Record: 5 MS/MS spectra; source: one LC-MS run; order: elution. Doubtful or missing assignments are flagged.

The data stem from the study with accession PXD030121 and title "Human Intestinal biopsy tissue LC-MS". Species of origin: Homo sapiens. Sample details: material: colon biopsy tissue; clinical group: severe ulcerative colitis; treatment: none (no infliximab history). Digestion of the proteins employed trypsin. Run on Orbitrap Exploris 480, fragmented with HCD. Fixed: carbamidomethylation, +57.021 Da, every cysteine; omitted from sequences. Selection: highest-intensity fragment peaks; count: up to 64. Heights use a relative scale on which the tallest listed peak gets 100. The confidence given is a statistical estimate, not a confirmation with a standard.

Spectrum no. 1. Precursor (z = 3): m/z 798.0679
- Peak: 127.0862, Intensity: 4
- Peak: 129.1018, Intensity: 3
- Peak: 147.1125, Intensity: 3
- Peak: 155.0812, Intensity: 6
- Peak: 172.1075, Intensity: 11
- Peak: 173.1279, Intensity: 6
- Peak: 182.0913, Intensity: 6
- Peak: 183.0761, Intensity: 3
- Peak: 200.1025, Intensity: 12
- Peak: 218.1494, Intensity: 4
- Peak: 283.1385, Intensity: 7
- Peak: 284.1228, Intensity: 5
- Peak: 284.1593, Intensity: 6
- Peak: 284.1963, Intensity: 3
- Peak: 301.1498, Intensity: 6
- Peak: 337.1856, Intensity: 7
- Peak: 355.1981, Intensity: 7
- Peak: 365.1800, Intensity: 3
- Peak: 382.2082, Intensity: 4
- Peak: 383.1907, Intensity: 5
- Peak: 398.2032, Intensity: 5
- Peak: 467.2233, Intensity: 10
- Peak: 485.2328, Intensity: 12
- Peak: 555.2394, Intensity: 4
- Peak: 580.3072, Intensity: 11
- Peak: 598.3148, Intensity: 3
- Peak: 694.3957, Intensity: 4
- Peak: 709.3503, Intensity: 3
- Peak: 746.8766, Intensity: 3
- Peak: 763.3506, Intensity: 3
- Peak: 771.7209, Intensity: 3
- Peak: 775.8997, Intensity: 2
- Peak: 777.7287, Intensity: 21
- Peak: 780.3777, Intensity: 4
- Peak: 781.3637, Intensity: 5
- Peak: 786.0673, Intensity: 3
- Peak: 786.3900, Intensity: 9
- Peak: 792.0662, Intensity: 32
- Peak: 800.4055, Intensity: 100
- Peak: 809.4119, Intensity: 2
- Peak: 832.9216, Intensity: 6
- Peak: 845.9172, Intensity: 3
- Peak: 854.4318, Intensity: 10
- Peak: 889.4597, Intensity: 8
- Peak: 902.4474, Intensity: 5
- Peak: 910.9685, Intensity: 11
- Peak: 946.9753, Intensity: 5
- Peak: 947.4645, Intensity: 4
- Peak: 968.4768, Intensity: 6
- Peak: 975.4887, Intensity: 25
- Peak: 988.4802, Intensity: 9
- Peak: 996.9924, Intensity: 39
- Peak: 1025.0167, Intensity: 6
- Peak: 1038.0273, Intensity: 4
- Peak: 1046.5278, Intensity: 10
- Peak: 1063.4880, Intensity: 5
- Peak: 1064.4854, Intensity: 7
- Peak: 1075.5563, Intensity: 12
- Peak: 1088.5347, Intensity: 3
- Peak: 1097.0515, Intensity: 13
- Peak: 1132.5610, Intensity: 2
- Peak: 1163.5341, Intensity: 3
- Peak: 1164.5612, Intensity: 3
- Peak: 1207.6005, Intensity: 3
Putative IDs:
1. QATVGDINTERPGMLDFTGK(+43.01)AK	75%
Fragment annotation:
- Peak: 127.0862, Intensity: 4 [internal PG-CO]
- Peak: 129.1018, Intensity: 3 [y_1-H2O]
- Peak: 147.1125, Intensity: 3 [y_1]
- Peak: 155.0812, Intensity: 6 [internal PG]
- Peak: 172.1075, Intensity: 11 [a_2]
- Peak: 173.1279, Intensity: 6 [unknown]
- Peak: 182.0913, Intensity: 6 [b_2-H2O]
- Peak: 183.0761, Intensity: 3 [b_2-NH3]
- Peak: 200.1025, Intensity: 12 [b_2]
- Peak: 218.1494, Intensity: 4 [y_2]
- Peak: 283.1385, Intensity: 7 [b_3-H2O]
- Peak: 284.1228, Intensity: 5 [b_3-NH3]
- Peak: 284.1593, Intensity: 6 [unknown]
- Peak: 284.1963, Intensity: 3 [unknown]
- Peak: 301.1498, Intensity: 6 [b_3]
- Peak: 337.1856, Intensity: 7 [unknown]
- Peak: 355.1981, Intensity: 7 [unknown]
- Peak: 365.1800, Intensity: 3 [unknown]
- Peak: 382.2082, Intensity: 4 [b_4-H2O]
- Peak: 383.1907, Intensity: 5 [b_4-NH3]
- Peak: 398.2032, Intensity: 5 [unknown]
- Peak: 467.2233, Intensity: 10 [unknown]
- Peak: 485.2328, Intensity: 12 [unknown]
- Peak: 555.2394, Intensity: 4 [b_6-NH3]
- Peak: 580.3072, Intensity: 11 [unknown]
- Peak: 598.3148, Intensity: 3 [unknown]
- Peak: 694.3957, Intensity: 4 [y_6]
- Peak: 709.3503, Intensity: 3 [unknown]
- Peak: 746.8766, Intensity: 3 [y_13 2+]
- Peak: 763.3506, Intensity: 3 [unknown]
- Peak: 771.7209, Intensity: 3 [unknown]
- Peak: 775.8997, Intensity: 2 [unknown]
- Peak: 777.7287, Intensity: 21 [unknown]
- Peak: 780.3777, Intensity: 4 [unknown]
- Peak: 781.3637, Intensity: 5 [unknown]
- Peak: 786.0673, Intensity: 3 [unknown]
- Peak: 786.3900, Intensity: 9 [unknown]
- Peak: 792.0662, Intensity: 32 [precursor-H2O 3+]
- Peak: 800.4055, Intensity: 100 [unknown]
- Peak: 809.4119, Intensity: 2 [y_7]
- Peak: 832.9216, Intensity: 6 [unknown]
- Peak: 845.9172, Intensity: 3 [y_15-NH3 2+]
- Peak: 854.4318, Intensity: 10 [y_15 2+]
- Peak: 889.4597, Intensity: 8 [unknown]
- Peak: 902.4474, Intensity: 5 [y_16-NH3 2+]
- Peak: 910.9685, Intensity: 11 [y_16 2+]
- Peak: 946.9753, Intensity: 5 [unknown]
- Peak: 947.4645, Intensity: 4 [unknown]
- Peak: 968.4768, Intensity: 6 [y_17 2+]
- Peak: 975.4887, Intensity: 25 [unknown]
- Peak: 988.4802, Intensity: 9 [y_18-NH3 2+]
- Peak: 996.9924, Intensity: 39 [y_18 2+]
- Peak: 1025.0167, Intensity: 6 [unknown]
- Peak: 1038.0273, Intensity: 4 [unknown]
- Peak: 1046.5278, Intensity: 10 [y_19 2+]
- Peak: 1063.4880, Intensity: 5 [unknown]
- Peak: 1064.4854, Intensity: 7 [unknown]
- Peak: 1075.5563, Intensity: 12 [unknown]
- Peak: 1088.5347, Intensity: 3 [y_20-NH3 2+]
- Peak: 1097.0515, Intensity: 13 [y_20 2+]
- Peak: 1132.5610, Intensity: 2 [y_21 2+]
- Peak: 1163.5341, Intensity: 3 [unknown]
- Peak: 1164.5612, Intensity: 3 [unknown]
- Peak: 1207.6005, Intensity: 3 [y_11]

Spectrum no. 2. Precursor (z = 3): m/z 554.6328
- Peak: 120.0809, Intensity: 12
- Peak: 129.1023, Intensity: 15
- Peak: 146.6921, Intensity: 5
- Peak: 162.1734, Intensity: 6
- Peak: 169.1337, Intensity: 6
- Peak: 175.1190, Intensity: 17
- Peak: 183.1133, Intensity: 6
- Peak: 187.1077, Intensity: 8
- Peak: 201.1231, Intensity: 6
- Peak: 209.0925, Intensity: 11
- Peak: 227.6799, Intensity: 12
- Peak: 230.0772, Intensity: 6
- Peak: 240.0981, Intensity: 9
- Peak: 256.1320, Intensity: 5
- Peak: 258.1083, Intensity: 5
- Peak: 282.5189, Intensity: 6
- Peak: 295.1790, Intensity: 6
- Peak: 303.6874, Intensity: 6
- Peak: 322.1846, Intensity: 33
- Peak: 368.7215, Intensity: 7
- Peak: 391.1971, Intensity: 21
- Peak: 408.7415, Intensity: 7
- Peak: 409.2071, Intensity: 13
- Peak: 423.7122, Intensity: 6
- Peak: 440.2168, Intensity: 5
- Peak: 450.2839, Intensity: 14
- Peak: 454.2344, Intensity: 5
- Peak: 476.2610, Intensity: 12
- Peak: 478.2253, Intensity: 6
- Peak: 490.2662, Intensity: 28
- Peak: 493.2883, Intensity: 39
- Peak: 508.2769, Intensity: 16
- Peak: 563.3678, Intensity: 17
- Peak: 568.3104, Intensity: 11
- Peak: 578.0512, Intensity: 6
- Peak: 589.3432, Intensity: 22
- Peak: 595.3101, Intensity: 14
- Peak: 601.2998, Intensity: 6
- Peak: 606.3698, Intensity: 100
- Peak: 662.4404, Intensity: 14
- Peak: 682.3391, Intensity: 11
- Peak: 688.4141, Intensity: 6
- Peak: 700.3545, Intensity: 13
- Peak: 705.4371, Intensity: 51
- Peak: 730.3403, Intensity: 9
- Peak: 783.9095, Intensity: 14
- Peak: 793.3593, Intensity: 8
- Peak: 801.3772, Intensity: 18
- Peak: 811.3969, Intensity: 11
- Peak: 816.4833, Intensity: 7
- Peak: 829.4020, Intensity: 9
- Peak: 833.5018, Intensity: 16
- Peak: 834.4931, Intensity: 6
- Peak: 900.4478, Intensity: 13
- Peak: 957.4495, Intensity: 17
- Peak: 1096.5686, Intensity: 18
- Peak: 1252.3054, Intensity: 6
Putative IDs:
1. EPISVSSEQVLK(+43.01)FR	90%
Fragment annotation:
- Peak: 120.0809, Intensity: 12 [immonium F]
- Peak: 129.1023, Intensity: 15 [unknown]
- Peak: 146.6921, Intensity: 5 [unknown]
- Peak: 162.1734, Intensity: 6 [unknown]
- Peak: 169.1337, Intensity: 6 [unknown]
- Peak: 175.1190, Intensity: 17 [y_1]
- Peak: 183.1133, Intensity: 6 [internal IS-H2O]
- Peak: 187.1077, Intensity: 8 [internal SV]
- Peak: 201.1231, Intensity: 6 [internal IS]
- Peak: 209.0925, Intensity: 11 [b_2-H2O]
- Peak: 227.6799, Intensity: 12 [unknown]
- Peak: 230.0772, Intensity: 6 [unknown]
- Peak: 240.0981, Intensity: 9 [internal EQ-H2O]
- Peak: 256.1320, Intensity: 5 [unknown]
- Peak: 258.1083, Intensity: 5 [internal EQ]
- Peak: 282.5189, Intensity: 6 [unknown]
- Peak: 295.1790, Intensity: 6 [y_4-NH3 2+]
- Peak: 303.6874, Intensity: 6 [y_4 2+]
- Peak: 322.1846, Intensity: 33 [y_2]
- Peak: 368.7215, Intensity: 7 [unknown]
- Peak: 391.1971, Intensity: 21 [unknown]
- Peak: 408.7415, Intensity: 7 [y_6-NH3 2+]
- Peak: 409.2071, Intensity: 13 [b_4-H2O]
- Peak: 423.7122, Intensity: 6 [unknown]
- Peak: 440.2168, Intensity: 5 [unknown]
- Peak: 450.2839, Intensity: 14 [unknown]
- Peak: 454.2344, Intensity: 5 [unknown]
- Peak: 476.2610, Intensity: 12 [y_3-NH3]
- Peak: 478.2253, Intensity: 6 [unknown]
- Peak: 490.2662, Intensity: 28 [unknown]
- Peak: 493.2883, Intensity: 39 [y_3]
- Peak: 508.2769, Intensity: 16 [b_5-H2O]
- Peak: 563.3678, Intensity: 17 [unknown]
- Peak: 568.3104, Intensity: 11 [unknown]
- Peak: 578.0512, Intensity: 6 [unknown]
- Peak: 589.3432, Intensity: 22 [y_4-NH3]
- Peak: 595.3101, Intensity: 14 [b_6-H2O]
- Peak: 601.2998, Intensity: 6 [unknown]
- Peak: 606.3698, Intensity: 100 [y_4]
- Peak: 662.4404, Intensity: 14 [unknown]
- Peak: 682.3391, Intensity: 11 [b_7-H2O]
- Peak: 688.4141, Intensity: 6 [y_5-NH3]
- Peak: 700.3545, Intensity: 13 [b_7]
- Peak: 705.4371, Intensity: 51 [y_5]
- Peak: 730.3403, Intensity: 9 [unknown]
- Peak: 783.9095, Intensity: 14 [unknown]
- Peak: 793.3593, Intensity: 8 [unknown]
- Peak: 801.3772, Intensity: 18 [unknown]
- Peak: 811.3969, Intensity: 11 [b_8-H2O]
- Peak: 816.4833, Intensity: 7 [y_6-NH3]
- Peak: 829.4020, Intensity: 9 [b_8]
- Peak: 833.5018, Intensity: 16 [y_6]
- Peak: 834.4931, Intensity: 6 [unknown]
- Peak: 900.4478, Intensity: 13 [unknown]
- Peak: 957.4495, Intensity: 17 [b_9]
- Peak: 1096.5686, Intensity: 18 [unknown]
- Peak: 1252.3054, Intensity: 6 [unknown]

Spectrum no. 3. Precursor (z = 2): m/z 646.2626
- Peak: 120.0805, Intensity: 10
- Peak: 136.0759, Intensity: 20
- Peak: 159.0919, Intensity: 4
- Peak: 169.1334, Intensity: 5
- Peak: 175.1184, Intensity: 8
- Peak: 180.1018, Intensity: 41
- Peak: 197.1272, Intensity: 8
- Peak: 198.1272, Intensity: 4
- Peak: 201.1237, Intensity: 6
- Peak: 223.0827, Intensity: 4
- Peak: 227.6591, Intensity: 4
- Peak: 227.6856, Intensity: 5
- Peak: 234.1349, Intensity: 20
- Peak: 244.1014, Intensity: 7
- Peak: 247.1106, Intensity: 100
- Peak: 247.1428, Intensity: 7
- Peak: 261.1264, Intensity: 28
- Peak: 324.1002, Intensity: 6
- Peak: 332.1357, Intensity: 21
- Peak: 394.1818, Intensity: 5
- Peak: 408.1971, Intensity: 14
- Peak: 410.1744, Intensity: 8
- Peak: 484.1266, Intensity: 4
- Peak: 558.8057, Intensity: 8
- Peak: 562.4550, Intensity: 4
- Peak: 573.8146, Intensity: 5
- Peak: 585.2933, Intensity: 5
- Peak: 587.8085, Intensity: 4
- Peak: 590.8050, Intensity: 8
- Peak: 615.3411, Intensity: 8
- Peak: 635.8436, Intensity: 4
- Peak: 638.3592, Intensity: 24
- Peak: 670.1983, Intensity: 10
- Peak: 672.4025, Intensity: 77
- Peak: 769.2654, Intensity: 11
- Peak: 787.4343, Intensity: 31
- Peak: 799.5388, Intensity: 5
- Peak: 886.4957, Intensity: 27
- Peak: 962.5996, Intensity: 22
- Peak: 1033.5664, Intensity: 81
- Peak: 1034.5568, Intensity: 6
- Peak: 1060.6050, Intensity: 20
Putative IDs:
1. CYCADVIYPM	99%
Fragment annotation:
- Peak: 120.0805, Intensity: 10 [unknown]
- Peak: 136.0759, Intensity: 20 [immonium Y]
- Peak: 159.0919, Intensity: 4 [unknown]
- Peak: 169.1334, Intensity: 5 [unknown]
- Peak: 175.1184, Intensity: 8 [unknown]
- Peak: 180.1018, Intensity: 41 [unknown]
- Peak: 197.1272, Intensity: 8 [unknown]
- Peak: 198.1272, Intensity: 4 [unknown]
- Peak: 201.1237, Intensity: 6 [unknown]
- Peak: 223.0827, Intensity: 4 [unknown]
- Peak: 227.6591, Intensity: 4 [unknown]
- Peak: 227.6856, Intensity: 5 [unknown]
- Peak: 234.1349, Intensity: 20 [unknown]
- Peak: 244.1014, Intensity: 7 [unknown]
- Peak: 247.1106, Intensity: 100 [y_2]
- Peak: 247.1428, Intensity: 7 [unknown]
- Peak: 261.1264, Intensity: 28 [unknown]
- Peak: 324.1002, Intensity: 6 [b_2]
- Peak: 332.1357, Intensity: 21 [unknown]
- Peak: 394.1818, Intensity: 5 [unknown]
- Peak: 408.1971, Intensity: 14 [unknown]
- Peak: 410.1744, Intensity: 8 [y_3]
- Peak: 484.1266, Intensity: 4 [b_3]
- Peak: 558.8057, Intensity: 8 [unknown]
- Peak: 562.4550, Intensity: 4 [unknown]
- Peak: 573.8146, Intensity: 5 [unknown]
- Peak: 585.2933, Intensity: 5 [unknown]
- Peak: 587.8085, Intensity: 4 [unknown]
- Peak: 590.8050, Intensity: 8 [unknown]
- Peak: 615.3411, Intensity: 8 [unknown]
- Peak: 635.8436, Intensity: 4 [unknown]
- Peak: 638.3592, Intensity: 24 [unknown]
- Peak: 670.1983, Intensity: 10 [b_5]
- Peak: 672.4025, Intensity: 77 [unknown]
- Peak: 769.2654, Intensity: 11 [b_6]
- Peak: 787.4343, Intensity: 31 [unknown]
- Peak: 799.5388, Intensity: 5 [unknown]
- Peak: 886.4957, Intensity: 27 [unknown]
- Peak: 962.5996, Intensity: 22 [unknown]
- Peak: 1033.5664, Intensity: 81 [unknown]
- Peak: 1034.5568, Intensity: 6 [unknown]
- Peak: 1060.6050, Intensity: 20 [unknown]

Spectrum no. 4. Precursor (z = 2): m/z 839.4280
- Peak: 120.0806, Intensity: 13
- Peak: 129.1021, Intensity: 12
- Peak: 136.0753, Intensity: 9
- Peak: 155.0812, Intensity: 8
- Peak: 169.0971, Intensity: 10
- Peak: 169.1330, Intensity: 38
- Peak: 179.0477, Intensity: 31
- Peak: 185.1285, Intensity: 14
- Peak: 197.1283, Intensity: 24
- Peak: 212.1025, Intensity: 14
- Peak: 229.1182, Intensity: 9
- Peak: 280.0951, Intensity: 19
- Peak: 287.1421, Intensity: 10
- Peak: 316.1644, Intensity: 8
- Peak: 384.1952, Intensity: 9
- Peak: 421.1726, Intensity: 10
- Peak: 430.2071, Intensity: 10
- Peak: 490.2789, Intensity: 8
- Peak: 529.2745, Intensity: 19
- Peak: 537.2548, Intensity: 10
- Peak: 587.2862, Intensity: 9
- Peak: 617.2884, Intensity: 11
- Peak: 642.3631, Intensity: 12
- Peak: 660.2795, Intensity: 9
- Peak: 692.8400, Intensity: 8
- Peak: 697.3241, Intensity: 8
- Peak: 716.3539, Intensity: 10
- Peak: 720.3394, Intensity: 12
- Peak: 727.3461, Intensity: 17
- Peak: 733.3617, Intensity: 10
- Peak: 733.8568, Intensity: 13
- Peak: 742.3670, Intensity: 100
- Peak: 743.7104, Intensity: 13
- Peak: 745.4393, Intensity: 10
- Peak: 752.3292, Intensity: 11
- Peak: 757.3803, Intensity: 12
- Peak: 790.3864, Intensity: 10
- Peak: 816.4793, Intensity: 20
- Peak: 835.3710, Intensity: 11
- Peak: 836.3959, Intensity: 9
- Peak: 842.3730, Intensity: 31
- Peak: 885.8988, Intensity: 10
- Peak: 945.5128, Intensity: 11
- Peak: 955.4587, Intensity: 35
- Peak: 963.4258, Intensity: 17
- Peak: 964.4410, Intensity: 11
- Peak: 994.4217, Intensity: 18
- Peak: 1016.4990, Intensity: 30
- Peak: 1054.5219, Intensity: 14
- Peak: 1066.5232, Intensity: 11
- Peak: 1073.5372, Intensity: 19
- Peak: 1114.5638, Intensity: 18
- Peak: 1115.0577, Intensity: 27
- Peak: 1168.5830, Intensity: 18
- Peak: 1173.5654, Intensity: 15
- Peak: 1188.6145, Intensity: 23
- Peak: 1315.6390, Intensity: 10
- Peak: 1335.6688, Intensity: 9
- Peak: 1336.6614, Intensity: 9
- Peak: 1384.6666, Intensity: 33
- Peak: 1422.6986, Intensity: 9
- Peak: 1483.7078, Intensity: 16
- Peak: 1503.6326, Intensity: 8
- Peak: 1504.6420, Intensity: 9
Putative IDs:
1. IAASFDQEAAAILMAR	90%
Fragment annotation:
- Peak: 120.0806, Intensity: 13 [immonium F]
- Peak: 129.1021, Intensity: 12 [unknown]
- Peak: 136.0753, Intensity: 9 [unknown]
- Peak: 155.0812, Intensity: 8 [unknown]
- Peak: 169.0971, Intensity: 10 [unknown]
- Peak: 169.1330, Intensity: 38 [unknown]
- Peak: 179.0477, Intensity: 31 [unknown]
- Peak: 185.1285, Intensity: 14 [b_2]
- Peak: 197.1283, Intensity: 24 [unknown]
- Peak: 212.1025, Intensity: 14 [unknown]
- Peak: 229.1182, Intensity: 9 [unknown]
- Peak: 280.0951, Intensity: 19 [unknown]
- Peak: 287.1421, Intensity: 10 [unknown]
- Peak: 316.1644, Intensity: 8 [unknown]
- Peak: 384.1952, Intensity: 9 [unknown]
- Peak: 421.1726, Intensity: 10 [unknown]
- Peak: 430.2071, Intensity: 10 [unknown]
- Peak: 490.2789, Intensity: 8 [y_4]
- Peak: 529.2745, Intensity: 19 [unknown]
- Peak: 537.2548, Intensity: 10 [unknown]
- Peak: 587.2862, Intensity: 9 [b_6-H2O]
- Peak: 617.2884, Intensity: 11 [unknown]
- Peak: 642.3631, Intensity: 12 [unknown]
- Peak: 660.2795, Intensity: 9 [unknown]
- Peak: 692.8400, Intensity: 8 [unknown]
- Peak: 697.3241, Intensity: 8 [unknown]
- Peak: 716.3539, Intensity: 10 [unknown]
- Peak: 720.3394, Intensity: 12 [unknown]
- Peak: 727.3461, Intensity: 17 [unknown]
- Peak: 733.3617, Intensity: 10 [b_7]
- Peak: 733.8568, Intensity: 13 [unknown]
- Peak: 742.3670, Intensity: 100 [unknown]
- Peak: 743.7104, Intensity: 13 [unknown]
- Peak: 745.4393, Intensity: 10 [y_7]
- Peak: 752.3292, Intensity: 11 [unknown]
- Peak: 757.3803, Intensity: 12 [unknown]
- Peak: 790.3864, Intensity: 10 [unknown]
- Peak: 816.4793, Intensity: 20 [y_8]
- Peak: 835.3710, Intensity: 11 [unknown]
- Peak: 836.3959, Intensity: 9 [unknown]
- Peak: 842.3730, Intensity: 31 [unknown]
- Peak: 885.8988, Intensity: 10 [unknown]
- Peak: 945.5128, Intensity: 11 [y_9]
- Peak: 955.4587, Intensity: 35 [unknown]
- Peak: 963.4258, Intensity: 17 [unknown]
- Peak: 964.4410, Intensity: 11 [unknown]
- Peak: 994.4217, Intensity: 18 [unknown]
- Peak: 1016.4990, Intensity: 30 [unknown]
- Peak: 1054.5219, Intensity: 14 [unknown]
- Peak: 1066.5232, Intensity: 11 [unknown]
- Peak: 1073.5372, Intensity: 19 [unknown]
- Peak: 1114.5638, Intensity: 18 [unknown]
- Peak: 1115.0577, Intensity: 27 [unknown]
- Peak: 1168.5830, Intensity: 18 [unknown]
- Peak: 1173.5654, Intensity: 15 [unknown]
- Peak: 1188.6145, Intensity: 23 [y_11]
- Peak: 1315.6390, Intensity: 10 [unknown]
- Peak: 1335.6688, Intensity: 9 [y_12]
- Peak: 1336.6614, Intensity: 9 [y_12 13C]
- Peak: 1384.6666, Intensity: 33 [unknown]
- Peak: 1422.6986, Intensity: 9 [y_13]
- Peak: 1483.7078, Intensity: 16 [unknown]
- Peak: 1503.6326, Intensity: 8 [unknown]
- Peak: 1504.6420, Intensity: 9 [unknown]

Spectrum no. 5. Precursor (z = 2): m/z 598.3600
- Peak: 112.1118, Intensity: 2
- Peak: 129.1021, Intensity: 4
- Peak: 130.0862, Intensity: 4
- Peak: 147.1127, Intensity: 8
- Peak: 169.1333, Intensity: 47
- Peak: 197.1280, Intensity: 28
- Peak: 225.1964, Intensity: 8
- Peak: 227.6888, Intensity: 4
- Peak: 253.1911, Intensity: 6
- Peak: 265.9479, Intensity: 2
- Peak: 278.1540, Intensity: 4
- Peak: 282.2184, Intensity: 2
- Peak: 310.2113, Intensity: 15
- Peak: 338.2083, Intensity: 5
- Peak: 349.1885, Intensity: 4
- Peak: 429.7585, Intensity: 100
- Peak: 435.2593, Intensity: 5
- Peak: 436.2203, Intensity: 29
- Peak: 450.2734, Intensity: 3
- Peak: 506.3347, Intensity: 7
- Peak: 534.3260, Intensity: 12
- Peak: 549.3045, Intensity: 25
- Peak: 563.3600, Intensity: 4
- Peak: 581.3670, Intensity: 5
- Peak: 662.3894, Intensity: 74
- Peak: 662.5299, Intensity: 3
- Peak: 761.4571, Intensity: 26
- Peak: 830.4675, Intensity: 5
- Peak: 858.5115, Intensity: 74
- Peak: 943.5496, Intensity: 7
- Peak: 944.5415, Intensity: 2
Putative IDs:
1. (-18.01)-ELLPVLISAMK	75%
Fragment annotation:
- Peak: 112.1118, Intensity: 2 [unknown]
- Peak: 129.1021, Intensity: 4 [y_1-H2O]
- Peak: 130.0862, Intensity: 4 [y_1-NH3]
- Peak: 147.1127, Intensity: 8 [y_1]
- Peak: 169.1333, Intensity: 47 [unknown]
- Peak: 197.1280, Intensity: 28 [a_2]
- Peak: 225.1964, Intensity: 8 [unknown]
- Peak: 227.6888, Intensity: 4 [unknown]
- Peak: 253.1911, Intensity: 6 [unknown]
- Peak: 265.9479, Intensity: 2 [unknown]
- Peak: 278.1540, Intensity: 4 [y_2]
- Peak: 282.2184, Intensity: 2 [unknown]
- Peak: 310.2113, Intensity: 15 [a_3]
- Peak: 338.2083, Intensity: 5 [b_3]
- Peak: 349.1885, Intensity: 4 [y_3]
- Peak: 429.7585, Intensity: 100 [y_8 2+]
- Peak: 435.2593, Intensity: 5 [b_4]
- Peak: 436.2203, Intensity: 29 [y_4]
- Peak: 450.2734, Intensity: 3 [unknown]
- Peak: 506.3347, Intensity: 7 [a_5]
- Peak: 534.3260, Intensity: 12 [b_5]
- Peak: 549.3045, Intensity: 25 [y_5]
- Peak: 563.3600, Intensity: 4 [unknown]
- Peak: 581.3670, Intensity: 5 [internal PVLISA]
- Peak: 662.3894, Intensity: 74 [y_6]
- Peak: 662.5299, Intensity: 3 [unknown]
- Peak: 761.4571, Intensity: 26 [y_7]
- Peak: 830.4675, Intensity: 5 [unknown]
- Peak: 858.5115, Intensity: 74 [y_8]
- Peak: 943.5496, Intensity: 7 [unknown]
- Peak: 944.5415, Intensity: 2 [unknown]